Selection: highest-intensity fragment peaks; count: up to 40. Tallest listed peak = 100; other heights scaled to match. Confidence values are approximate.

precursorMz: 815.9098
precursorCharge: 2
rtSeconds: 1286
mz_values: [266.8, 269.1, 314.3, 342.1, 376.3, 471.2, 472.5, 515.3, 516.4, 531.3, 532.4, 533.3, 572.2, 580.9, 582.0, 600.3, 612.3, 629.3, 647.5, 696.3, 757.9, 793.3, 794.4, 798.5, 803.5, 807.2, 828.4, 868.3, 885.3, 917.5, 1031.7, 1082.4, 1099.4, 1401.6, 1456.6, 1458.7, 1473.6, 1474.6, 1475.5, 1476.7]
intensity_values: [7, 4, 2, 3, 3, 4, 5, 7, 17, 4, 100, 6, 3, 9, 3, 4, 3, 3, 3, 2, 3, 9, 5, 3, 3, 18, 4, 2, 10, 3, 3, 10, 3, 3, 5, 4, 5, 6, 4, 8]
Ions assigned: 532.4: y2 +K(+229.16)R, 647.5: y3 +D, 803.5: y5 +GV, 917.5: y6 +N, 1031.7: y7 +N, 516.4: y7++, 580.9: y8++ +E, 342.1: b2 +C(+125.05)L, 471.2: b3 +E, 600.3: b4 +E, 828.4: b6 +NN, 885.3: b7 +G, 1099.4: b9 +VD, 1456.6: b10 +K(+229.16), 515.3: y2-NH3, 696.3: b5-H2O, 868.3: b7-NH3, 1082.4: b9-NH3, 314.3: a2, 572.2: a4, 807.2: prec-H2O++, 533.3: y2 isotope
Ranked matches:
#1 C(+125.05)LEENNGVDK(+229.16)R - low, 50%
#2 C(+125.05)IEENNGVDK(+229.16)R - low, 50%
Measured neutral mass: 1629.805 Da

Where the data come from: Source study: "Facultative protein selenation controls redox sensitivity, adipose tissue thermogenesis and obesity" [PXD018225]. Organism of origin: Mus musculus. Proteins were subjected to digestion with trypsin. MS2 spectra: CID, acquired on LTQ Orbitrap Velos. The fragment scans are low resolution (about ±0.5 m/z).